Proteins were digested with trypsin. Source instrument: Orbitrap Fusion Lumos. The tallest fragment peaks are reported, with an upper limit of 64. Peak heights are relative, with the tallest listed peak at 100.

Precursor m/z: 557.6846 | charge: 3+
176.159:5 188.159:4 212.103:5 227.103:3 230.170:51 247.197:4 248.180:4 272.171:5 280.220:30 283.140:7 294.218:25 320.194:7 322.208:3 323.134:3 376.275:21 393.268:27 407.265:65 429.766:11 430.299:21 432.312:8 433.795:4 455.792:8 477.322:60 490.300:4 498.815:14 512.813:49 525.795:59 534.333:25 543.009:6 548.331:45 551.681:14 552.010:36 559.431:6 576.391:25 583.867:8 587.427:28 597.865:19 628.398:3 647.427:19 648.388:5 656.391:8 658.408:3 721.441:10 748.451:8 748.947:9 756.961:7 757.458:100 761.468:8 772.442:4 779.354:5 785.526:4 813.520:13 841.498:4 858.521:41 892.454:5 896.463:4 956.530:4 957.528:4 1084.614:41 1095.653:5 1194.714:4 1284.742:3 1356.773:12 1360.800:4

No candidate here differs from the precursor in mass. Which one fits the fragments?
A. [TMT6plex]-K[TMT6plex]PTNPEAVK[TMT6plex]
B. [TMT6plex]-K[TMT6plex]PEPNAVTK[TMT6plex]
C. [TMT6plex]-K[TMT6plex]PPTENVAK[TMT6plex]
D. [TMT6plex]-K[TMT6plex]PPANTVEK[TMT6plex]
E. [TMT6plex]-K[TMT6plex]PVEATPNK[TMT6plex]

Answer: B

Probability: 0.99
What each peak is: 376.275: y1 +K[TMT6plex] | 477.322: y2 +T | 576.391: y3 +V | 647.427: y4 +A | 761.468: y5 +N | 858.521: y6 +P | 429.766: y6²⁺ | 1084.614: y8 +PE | 587.427: b1 +[TMT6plex]-K[TMT6plex] | 294.218: b1²⁺ | 813.520: b3 +PE | 407.265: b3²⁺ | 455.792: b4²⁺ +P | 512.813: b5²⁺ +N | 1095.653: b6 +A | 548.331: b6²⁺ | 1194.714: b7 +V | 597.865: b7²⁺ | 648.388: b8²⁺ +T | 841.498: y6-NH3 | 559.431: a1 | 785.526: a3 | 551.681: prec-H2O³⁺ | 552.010: prec-NH3³⁺ | 212.103: internal PN | 227.103: internal PE | 283.140: internal PNA | 230.170: tag ion